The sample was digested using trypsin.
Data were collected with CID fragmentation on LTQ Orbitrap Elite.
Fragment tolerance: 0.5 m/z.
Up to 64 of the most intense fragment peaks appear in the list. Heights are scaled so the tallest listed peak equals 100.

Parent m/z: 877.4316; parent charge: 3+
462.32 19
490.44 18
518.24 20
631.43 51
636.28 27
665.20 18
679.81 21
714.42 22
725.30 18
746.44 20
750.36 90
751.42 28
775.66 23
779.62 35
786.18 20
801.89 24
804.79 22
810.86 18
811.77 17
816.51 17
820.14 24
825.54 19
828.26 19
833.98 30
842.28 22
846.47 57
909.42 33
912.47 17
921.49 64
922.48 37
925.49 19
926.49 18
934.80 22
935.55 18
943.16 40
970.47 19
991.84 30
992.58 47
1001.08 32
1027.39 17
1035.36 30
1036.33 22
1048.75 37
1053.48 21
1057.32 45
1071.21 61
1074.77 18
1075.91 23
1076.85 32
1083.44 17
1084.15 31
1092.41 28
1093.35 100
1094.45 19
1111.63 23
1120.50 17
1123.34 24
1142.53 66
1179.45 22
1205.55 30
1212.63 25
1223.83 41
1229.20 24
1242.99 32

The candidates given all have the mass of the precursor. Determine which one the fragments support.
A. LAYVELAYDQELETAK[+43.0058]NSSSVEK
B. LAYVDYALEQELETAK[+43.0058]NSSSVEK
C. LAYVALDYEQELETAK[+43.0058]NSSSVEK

Which one? C, LAYVALDYEQELETAK[+43.0058]NSSSVEK. A count of matched b and y ions gives 11 for A, 13 for B and 16 for C.

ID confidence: 0.90
Ion assignments:
y7: 750.36
y20++: 1142.53
y8: 921.49
b15-H2O++: 846.47
b6: 631.43
y9: 992.58
y18++: 1057.32
y21++: 1223.83
y16++: 943.16
y8 isotope: 922.48
b8: 909.42
b22++: 1242.99
y7 isotope: 751.42
y19++: 1092.41
y6: 636.28
b14++: 820.14
b5: 518.24
b7: 746.44
y4: 462.32